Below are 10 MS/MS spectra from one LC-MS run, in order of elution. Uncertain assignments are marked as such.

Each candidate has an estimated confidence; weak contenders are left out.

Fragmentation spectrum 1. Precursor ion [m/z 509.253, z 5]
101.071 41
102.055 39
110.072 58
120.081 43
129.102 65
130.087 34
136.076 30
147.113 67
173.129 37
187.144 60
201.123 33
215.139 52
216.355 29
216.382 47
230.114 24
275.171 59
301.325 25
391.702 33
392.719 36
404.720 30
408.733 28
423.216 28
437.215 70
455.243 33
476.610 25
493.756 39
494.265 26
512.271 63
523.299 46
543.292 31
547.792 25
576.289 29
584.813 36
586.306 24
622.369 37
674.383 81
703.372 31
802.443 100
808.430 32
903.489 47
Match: VLHEAEGHIVTCETNTGEVYRGK
Match confidence: 0.90
Other candidates: none found
Order not shown by the fragments: V1-H8, T11-T14, G17-E18, Y20-G22
Annotated peaks: immonium E = 102.055 | immonium H = 110.072 | y1-18 = 129.102 | y1-17 = 130.087 | immonium Y = 136.076 | y1 = 147.113 | y7^2+ = 404.720 | b8^2+ = 437.215 | y8^2+ = 455.243 | b9^2+ = 493.756 | y9^2+ = 512.271 | y4 = 523.299 | b10^2+ = 543.292 | b11-18^2+ = 584.813 | y5 = 622.369 | y7 = 808.430

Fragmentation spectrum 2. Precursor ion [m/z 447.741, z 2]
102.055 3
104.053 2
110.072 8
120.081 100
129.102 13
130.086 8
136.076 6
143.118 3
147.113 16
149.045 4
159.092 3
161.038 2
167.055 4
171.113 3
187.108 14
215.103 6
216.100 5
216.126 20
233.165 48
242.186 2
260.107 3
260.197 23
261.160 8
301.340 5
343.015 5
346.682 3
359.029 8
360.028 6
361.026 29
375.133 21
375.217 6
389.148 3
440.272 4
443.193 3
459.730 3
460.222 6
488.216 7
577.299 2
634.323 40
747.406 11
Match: FLGCVDIK
Match confidence: 0.99
Other candidates: none found
Order not shown by the fragments: C4-D6
Annotated peaks: immonium F = 120.081 | y1-18 = 129.102 | y1-17 = 130.086 | int LG-28 = 143.118 | y1 = 147.113 | int GC = 161.038 | int LG = 171.113 | int VD-28 = 187.108 | int VD = 215.103 | a2 = 233.165 | y2-18 = 242.186 | int GCV = 260.107 | y2 = 260.197 | b2 = 261.160 | int GCVD = 375.133 | y5 = 577.299 | y6 = 634.323 | y7 = 747.406

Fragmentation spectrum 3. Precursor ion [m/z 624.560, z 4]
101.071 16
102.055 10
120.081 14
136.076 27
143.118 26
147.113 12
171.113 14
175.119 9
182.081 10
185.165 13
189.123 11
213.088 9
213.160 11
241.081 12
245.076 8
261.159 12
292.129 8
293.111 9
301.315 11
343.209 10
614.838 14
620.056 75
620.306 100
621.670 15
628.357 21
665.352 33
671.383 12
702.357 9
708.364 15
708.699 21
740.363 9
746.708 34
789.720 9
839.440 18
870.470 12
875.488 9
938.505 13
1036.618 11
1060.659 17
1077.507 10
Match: QEDEMMRAYLQQLRQETGLR
Match confidence: 0.90
Other candidates: none found
Order not shown by the fragments: M6-Y9, Q11-L19
Annotated peaks: a1 = 101.071 | immonium E = 102.055 | immonium Y = 136.076 | int GL-28 = 143.118 | int GL = 171.113 | y1 = 175.119 | b2-17 = 241.081 | int ED = 245.076 | y10^2+ = 614.838 | prec-18^4+ = 620.056 | prec-17^4+ = 620.306 | y15^3+ = 621.670 | y16^3+ = 665.352 | y11^2+ = 671.383 | y17^3+ = 708.364 | y17^3+ isotope = 708.699 | y18^3+ = 746.708 | y19^3+ = 789.720

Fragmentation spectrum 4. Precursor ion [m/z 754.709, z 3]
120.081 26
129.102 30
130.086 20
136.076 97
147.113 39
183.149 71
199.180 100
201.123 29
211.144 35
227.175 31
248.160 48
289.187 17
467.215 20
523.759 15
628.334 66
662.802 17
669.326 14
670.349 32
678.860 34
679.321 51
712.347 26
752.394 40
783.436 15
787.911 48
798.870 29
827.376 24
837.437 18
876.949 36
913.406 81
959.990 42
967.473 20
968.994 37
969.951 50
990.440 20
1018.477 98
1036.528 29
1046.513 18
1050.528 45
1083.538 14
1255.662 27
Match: LLPLNDCRYALYDATYETK
Match confidence: 0.99
Other candidates: none found
Order not shown by the fragments: N5-D6, C7-L11, A14-E17
Annotated peaks: y1-18 = 129.102 | y1-17 = 130.086 | immonium Y = 136.076 | y1 = 147.113 | int LP-28 = 183.149 | a2 = 199.180 | int LP = 211.144 | b2 = 227.175 | y2 = 248.160 | b11-17^2+ = 628.334 | y17^3+ = 679.321 | y6 = 712.347 | y13^2+ = 798.870 | y7 = 827.376 | y15^2+ = 913.406 | y16^2+ = 969.951 | y8 = 990.440 | y17^2+ = 1018.477

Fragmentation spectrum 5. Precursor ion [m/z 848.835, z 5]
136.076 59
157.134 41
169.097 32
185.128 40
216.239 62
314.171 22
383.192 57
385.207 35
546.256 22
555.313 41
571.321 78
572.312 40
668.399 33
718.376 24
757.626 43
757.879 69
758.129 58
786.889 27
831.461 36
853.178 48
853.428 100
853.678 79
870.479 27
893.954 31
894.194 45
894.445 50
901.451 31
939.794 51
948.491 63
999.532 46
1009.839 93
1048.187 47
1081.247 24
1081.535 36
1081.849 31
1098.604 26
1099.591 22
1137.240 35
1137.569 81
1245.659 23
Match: AIAELGIYPAVDPLDSTSRIM(ox)DPNIVGNEHYDVARGVQK
Match confidence: 0.90
Other candidates: none found
Order not shown by the fragments: A1-I2, A3-E4, L5-G6, P9-V11, P13-L14, S16-D22, P23-K39
Annotated peaks: immonium Y = 136.076 | a2 = 157.134 | b2 = 185.128 | int IAE = 314.171 | int PAVD = 383.192 | b4 = 385.207 | b6 = 555.313 | b7 = 668.399 | b8 = 831.461 | y24^3+ = 901.451 | y25^3+ = 939.794 | y17^2+ = 948.491 | y27^3+ = 1009.839 | y28^3+ = 1048.187 | y31^3+ = 1137.240 | y31^3+ isotope = 1137.569
Looks chimeric with: NSSYFVEWIPNNVK [z=2] - y5 = 571.321 | y7 = 870.479 | y8 = 999.532 | y10 = 1245.659

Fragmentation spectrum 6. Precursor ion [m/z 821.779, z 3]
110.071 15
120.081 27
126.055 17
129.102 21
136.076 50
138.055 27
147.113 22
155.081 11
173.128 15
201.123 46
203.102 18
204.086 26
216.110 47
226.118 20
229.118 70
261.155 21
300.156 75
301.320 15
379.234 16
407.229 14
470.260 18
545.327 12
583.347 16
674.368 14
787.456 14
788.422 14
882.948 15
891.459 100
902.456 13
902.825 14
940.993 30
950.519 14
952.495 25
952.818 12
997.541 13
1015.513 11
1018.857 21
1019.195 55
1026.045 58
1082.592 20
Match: DLALGLVPGDRLVEINGQNVENK
Match confidence: 0.90
Other candidates: none found
Order not shown by the fragments: D1-L2, P8-E14, I15-E21
Annotated peaks: y1-18 = 129.102 | y1 = 147.113 | int PG = 155.081 | a2 = 201.123 | b2 = 229.118 | y2 = 261.155 | b3 = 300.156 | b5 = 470.260 | b6 = 583.347 | y16-17^2+ = 882.948 | y16^2+ = 891.459 | y17^2+ = 940.993 | y18^2+ = 997.541 | y9 = 1015.513 | y19^2+ = 1026.045 | y20^2+ = 1082.592

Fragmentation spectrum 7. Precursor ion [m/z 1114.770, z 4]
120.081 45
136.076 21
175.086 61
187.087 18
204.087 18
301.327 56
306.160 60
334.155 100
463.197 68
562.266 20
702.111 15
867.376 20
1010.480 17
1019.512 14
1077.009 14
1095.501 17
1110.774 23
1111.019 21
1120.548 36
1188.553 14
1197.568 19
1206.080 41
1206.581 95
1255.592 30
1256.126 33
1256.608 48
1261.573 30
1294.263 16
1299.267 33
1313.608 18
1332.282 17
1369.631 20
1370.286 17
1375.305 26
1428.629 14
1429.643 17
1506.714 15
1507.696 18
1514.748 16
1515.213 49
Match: FWEVISDEHGIDPSGNYVGDSDLQLERISVYYNEASSHK
Match confidence: 0.60
Other candidates: none found
Annotated peaks: immonium F = 120.081 | immonium Y = 136.076 | a2 = 306.160 | b2 = 334.155 | b3 = 463.197 | b4 = 562.266 | y10 = 1197.568 | y21^2+ = 1206.080 | y21^2+ isotope = 1206.581 | y22^2+ = 1255.592 | b11 = 1313.608 | b12 = 1428.629 | b12 isotope = 1429.643 | b13-18 = 1507.696 | y27^2+ = 1514.748

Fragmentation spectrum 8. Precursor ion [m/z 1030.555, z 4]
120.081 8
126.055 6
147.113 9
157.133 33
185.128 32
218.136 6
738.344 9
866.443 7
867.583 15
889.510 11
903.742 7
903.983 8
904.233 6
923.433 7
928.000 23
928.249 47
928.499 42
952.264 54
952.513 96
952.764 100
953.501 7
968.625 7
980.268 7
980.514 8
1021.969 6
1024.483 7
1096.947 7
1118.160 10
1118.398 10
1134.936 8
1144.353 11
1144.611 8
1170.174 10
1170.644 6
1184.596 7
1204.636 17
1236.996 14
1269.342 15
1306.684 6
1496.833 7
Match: AIEPPPLDAVIEAEHTLRELDALDANDELTPLGRILAK
Match confidence: 0.60
Other candidates: none found
Annotated peaks: y1 = 147.113 | a2 = 157.133 | b2 = 185.128 | y8 = 867.583 | y35^4+ = 952.264 | y35^4+ isotope = 952.513 | y35^4+ 2nd isotope = 952.764 | y9 = 968.625 | y33^3+ = 1204.636 | y34^3+ = 1236.996 | y35^3+ = 1269.342

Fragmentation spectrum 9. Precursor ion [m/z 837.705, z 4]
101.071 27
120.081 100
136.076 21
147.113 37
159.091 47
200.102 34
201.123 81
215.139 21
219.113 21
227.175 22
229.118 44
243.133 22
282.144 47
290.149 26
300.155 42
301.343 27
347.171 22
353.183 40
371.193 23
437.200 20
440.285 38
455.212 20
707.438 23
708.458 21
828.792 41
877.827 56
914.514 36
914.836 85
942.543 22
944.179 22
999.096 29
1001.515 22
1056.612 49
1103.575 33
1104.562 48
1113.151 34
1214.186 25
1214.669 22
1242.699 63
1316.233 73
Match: EVAAFAQFGSDLDAATQQLLSRGVRLTELLK
Match confidence: 0.90
Other candidates: none found
Order not shown by the fragments: E1-V2, A6-Q7, S10-D11, A14-L30
Annotated peaks: immonium Q = 101.071 | immonium F = 120.081 | y1 = 147.113 | int AQ = 200.102 | a2 = 201.123 | int LT = 215.139 | int AF = 219.113 | int LL = 227.175 | b2 = 229.118 | int EL = 243.133 | b3-18 = 282.144 | int AAF = 290.149 | b3 = 300.155 | int FAQ = 347.171 | b4-18 = 353.183 | b4 = 371.193 | y23^3+ = 828.792 | y24^3+ = 877.827 | y26^3+ = 944.179 | y18^2+ = 999.096 | y19^2+ = 1056.612 | y20^2+ = 1113.151 | y22^2+ = 1214.186 | y23^2+ = 1242.699 | y24^2+ = 1316.233

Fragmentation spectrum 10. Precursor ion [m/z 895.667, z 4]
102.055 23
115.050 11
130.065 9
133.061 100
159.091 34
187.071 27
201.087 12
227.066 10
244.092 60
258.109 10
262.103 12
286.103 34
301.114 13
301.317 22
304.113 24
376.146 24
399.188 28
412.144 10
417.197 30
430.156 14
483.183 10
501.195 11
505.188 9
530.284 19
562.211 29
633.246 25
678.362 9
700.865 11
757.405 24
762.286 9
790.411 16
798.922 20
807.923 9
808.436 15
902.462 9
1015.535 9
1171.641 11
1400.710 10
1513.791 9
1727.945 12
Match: DSTLIMQLLRDNLTLWTSDTQGDEAEAGEGGEN
Match confidence: 0.99
Other candidates: none found
Order not shown by the fragments: D1-T3, M6-L8, D11-N12, W16-A25
Annotated peaks: immonium E = 102.055 | y1-18 = 115.050 | y1 = 133.061 | immonium W = 159.091 | int GE = 187.071 | int EA = 201.087 | y2-18 = 244.092 | int EAG = 258.109 | y2 = 262.103 | b3-18 = 286.103 | y3-18 = 301.114 | b3 = 304.113 | y4 = 376.146 | b4-18 = 399.188 | b4 = 417.197 | int QGDE = 430.156 | y5 = 505.188 | b5 = 530.284 | y6 = 562.211 | y7 = 633.246 | b12^2+ = 700.865 | b13^2+ = 757.405 | y8 = 762.286 | b14-18^2+ = 798.922 | b14^2+ = 807.923 | b8 = 902.462 | b9 = 1015.535 | b10 = 1171.641 | b12 = 1400.710 | b13 = 1513.791 | b15 = 1727.945

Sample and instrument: Material from Mus musculus was analysed. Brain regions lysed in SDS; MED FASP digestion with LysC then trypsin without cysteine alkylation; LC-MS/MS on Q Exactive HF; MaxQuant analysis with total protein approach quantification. Experimental condition: strain: C57BL/10J; extract: SDS lysate, MED FASP LysC and trypsin digest. The proteins underwent trypsin digestion. Precursors were fragmented using HCD; instrument: Q Exactive HF.